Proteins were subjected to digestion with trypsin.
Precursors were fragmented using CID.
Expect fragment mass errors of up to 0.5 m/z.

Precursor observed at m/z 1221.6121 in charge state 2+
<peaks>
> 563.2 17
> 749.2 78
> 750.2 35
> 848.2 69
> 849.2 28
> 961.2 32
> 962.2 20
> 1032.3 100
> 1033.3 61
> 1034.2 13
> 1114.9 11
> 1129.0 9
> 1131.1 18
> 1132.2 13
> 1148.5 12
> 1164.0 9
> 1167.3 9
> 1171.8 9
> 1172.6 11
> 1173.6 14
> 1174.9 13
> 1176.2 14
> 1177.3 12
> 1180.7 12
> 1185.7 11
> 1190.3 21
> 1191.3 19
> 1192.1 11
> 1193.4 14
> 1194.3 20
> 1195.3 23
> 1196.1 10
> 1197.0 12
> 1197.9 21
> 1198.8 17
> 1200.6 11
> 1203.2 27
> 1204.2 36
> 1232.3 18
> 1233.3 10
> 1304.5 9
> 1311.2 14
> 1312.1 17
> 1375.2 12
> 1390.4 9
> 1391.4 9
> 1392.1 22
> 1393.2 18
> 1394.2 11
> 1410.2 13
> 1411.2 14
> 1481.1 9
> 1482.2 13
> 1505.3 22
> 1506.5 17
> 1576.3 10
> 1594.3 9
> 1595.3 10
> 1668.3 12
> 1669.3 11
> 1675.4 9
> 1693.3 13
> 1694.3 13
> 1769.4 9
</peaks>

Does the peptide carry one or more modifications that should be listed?
No, none to report.

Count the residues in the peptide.
Residue count: 24.

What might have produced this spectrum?
1. NVVDGSTTYDSATVAIVGEGFLAR: 0.99

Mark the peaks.
  563.2 y5
  749.2 y7
  848.2 y8
  961.2 y9
  1032.3 y10
  1232.3 y12
  1390.4 y14
  1505.3 y15
  1769.4 y17
  1114.9 y22^2
  1311.2 b13
  1410.2 b14
  750.2 y7 iso1
  849.2 y8 iso1
  962.2 y9 iso1
  1033.3 y10 iso1
  1233.3 y12 iso1
  1391.4 y14 iso1
  1411.2 b14 iso1
  1506.5 y15 iso1

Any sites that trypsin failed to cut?
No, none.

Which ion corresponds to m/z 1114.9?
m/z 1114.9 is y22^2: the last 22 residues (VDGSTTYDSATVAIVGEGFLAR), charge 2+.

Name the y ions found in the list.
y5, y7, y8, y9, y10, y12, y14, y15, y17 and y22.